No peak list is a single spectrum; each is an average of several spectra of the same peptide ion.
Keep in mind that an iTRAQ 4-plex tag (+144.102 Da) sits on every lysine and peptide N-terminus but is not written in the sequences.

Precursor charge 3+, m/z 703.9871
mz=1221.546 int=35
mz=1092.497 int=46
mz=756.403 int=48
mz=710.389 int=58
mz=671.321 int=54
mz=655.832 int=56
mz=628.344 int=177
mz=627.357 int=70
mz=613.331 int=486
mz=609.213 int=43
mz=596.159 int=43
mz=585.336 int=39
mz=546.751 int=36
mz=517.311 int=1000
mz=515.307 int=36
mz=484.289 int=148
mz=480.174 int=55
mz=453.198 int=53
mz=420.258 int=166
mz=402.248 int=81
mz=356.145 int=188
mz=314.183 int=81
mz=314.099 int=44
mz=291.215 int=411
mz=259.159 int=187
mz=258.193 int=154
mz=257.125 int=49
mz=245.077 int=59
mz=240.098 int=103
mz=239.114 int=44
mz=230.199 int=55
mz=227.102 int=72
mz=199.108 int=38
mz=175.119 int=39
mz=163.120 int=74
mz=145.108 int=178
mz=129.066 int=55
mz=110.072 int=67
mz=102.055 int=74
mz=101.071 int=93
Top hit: LPEEPSS[+79.9663]EDEQQPEK (possible) or LPEEPS[+79.9663]SEDEQQPEK (possible)
The peaks do not settle the modification site.
Protein match: Intersectin-1 (Itsn1, Q9Z0R4) | Position in protein: 329-343 | Protein's organism: Mus musculus
Peaks accounted for for the first candidate: 101.07 = Q immonium; 102.06 = E immonium; 145.11 = intact tag; 199.11 = internal PE-CO; 227.10 = internal PE; 230.20 = a1; 245.08 = internal ED; 257.13 = internal QQ; 258.19 = b1; 259.16 = y3 2+; 291.22 = y1; 314.18 = y4-H2O 2+; 356.15 = internal PEE; 402.25 = y2-H2O; 420.26 = y2; 453.20 = internal PEEP; 484.29 = b3; 517.31 = y3; 585.34 = a4; 596.16 = internal PSS[+79.9663]ED; 613.33 = b4; 627.36 = y4-H2O; 628.34 = y4-NH3; 710.39 = b5; 756.40 = y5-NH3

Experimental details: The sample derives from Mus musculus. Fragmentation | HCD.